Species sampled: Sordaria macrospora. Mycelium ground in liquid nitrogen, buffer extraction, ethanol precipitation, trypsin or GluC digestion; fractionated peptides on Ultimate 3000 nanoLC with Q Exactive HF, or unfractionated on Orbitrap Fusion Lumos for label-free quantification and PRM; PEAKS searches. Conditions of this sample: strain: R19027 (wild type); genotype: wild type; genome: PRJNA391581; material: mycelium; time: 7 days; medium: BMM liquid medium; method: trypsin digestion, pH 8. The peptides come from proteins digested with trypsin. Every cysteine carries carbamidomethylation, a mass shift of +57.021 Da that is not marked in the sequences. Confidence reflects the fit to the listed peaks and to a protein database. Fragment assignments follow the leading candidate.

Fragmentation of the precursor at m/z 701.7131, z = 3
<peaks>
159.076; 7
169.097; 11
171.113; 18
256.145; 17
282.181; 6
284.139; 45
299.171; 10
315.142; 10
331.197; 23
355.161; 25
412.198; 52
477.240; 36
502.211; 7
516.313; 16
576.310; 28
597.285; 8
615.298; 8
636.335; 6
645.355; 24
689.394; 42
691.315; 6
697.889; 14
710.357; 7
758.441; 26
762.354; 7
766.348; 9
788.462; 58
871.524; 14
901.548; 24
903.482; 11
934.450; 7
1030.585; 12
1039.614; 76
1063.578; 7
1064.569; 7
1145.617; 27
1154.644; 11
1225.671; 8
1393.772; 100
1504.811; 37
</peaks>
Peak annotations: y3 331.20, y5 516.31, y6 645.36, y7 758.44, y8 871.52, y10 1039.61, y11 1154.64, y12 1225.67, y14 1393.77, b2 171.11, b3 299.17, b6 710.36, y15-NH3 1504.81, internal PA 169.10, internal PW-CO 256.15, internal PAL 282.18, internal PW 284.14, internal WQ 315.14, internal PAAD 355.16, internal QPW 412.20
Rank 1: GLQPWQPAADPALIEGKPSK
Probability correct: 0.99
Other contenders: none close
Monoisotopic mass: 2102.1160 Da
Precursor error: +0.7 ppm
Intensity explained: 62%
Source protein: Uncharacterized protein (SMACR_01844, A0A8S9A3L2)
Protein's organism: Sordaria macrospora
Order not fixed by the main ion series: G1-L2, P4-Q6, P7-A8, P11-A12, G16-K17, P18-K20
Probably co-isolated: SAVDEIVLVGGSTR/2 at m/z 701.88, with b2 159.08, y5 477.24, b5 502.21, y6 576.31, b6 615.30, y7 689.39, y8 788.46, y9 901.55, y10 1030.59, y11 1145.62